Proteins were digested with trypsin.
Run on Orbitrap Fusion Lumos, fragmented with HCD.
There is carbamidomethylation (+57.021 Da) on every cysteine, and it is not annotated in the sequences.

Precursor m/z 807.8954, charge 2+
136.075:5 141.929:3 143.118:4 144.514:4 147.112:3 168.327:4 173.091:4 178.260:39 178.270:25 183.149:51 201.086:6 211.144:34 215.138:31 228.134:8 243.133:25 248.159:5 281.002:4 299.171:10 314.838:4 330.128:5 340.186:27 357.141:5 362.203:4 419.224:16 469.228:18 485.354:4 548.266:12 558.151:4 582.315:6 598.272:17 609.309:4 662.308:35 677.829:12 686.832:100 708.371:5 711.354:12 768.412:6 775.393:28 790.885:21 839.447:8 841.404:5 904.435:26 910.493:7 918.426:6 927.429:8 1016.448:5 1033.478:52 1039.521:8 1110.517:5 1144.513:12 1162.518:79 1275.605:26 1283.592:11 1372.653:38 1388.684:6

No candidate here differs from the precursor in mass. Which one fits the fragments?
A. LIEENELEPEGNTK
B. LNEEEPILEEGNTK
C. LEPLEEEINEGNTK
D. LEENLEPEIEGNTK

C

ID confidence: 99%
Annotation: 147.112 [y1 +K] | 248.159 [y2 +T] | 362.203 [y3 +N] | 419.224 [y4 +G] | 548.266 [y5 +E] | 662.308 [y6 +N] | 775.393 [y7 +I] | 904.435 [y8 +E] | 1033.478 [y9 +E] | 1162.518 [y10 +E] | 1275.605 [y11 +L] | 1372.653 [y12 +P] | 686.832 [y12^2] | 243.133 [b2 +LE] | 340.186 [b3 +P] | 582.315 [b5 +LE] | 711.354 [b6 +E] | 1016.448 [y9-NH3] | 1144.513 [y10-H2O] | 677.829 [y12-H2O^2] | 215.138 [a2] | 183.149 [internal PL-CO] | 211.144 [internal PL] | 228.134 [internal IN] | 469.228 [internal EPLE] | 598.272 [internal PLEEE]
Likely also present: AEEAGIGDTPSLEDEAAGHVTQAR [z=3] - 201.086 [b2] | 330.128 [b3] | 768.412 [y7] | 839.447 [y8] | 1039.521 [y10] | 1283.592 [y12]